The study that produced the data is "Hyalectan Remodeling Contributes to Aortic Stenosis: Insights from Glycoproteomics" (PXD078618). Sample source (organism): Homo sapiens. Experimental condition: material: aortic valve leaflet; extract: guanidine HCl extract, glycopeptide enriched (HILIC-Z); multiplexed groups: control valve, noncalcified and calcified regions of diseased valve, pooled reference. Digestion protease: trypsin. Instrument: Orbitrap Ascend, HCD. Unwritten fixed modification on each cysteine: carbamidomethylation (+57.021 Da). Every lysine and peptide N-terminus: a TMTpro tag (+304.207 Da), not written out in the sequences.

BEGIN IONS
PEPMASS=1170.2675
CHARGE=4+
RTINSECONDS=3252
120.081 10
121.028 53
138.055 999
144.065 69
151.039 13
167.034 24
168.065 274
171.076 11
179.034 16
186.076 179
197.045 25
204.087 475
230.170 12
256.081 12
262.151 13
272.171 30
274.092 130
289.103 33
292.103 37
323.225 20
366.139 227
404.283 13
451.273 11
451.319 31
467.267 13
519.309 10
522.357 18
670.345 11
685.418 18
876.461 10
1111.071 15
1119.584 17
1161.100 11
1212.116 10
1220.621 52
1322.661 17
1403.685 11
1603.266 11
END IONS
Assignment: unidentified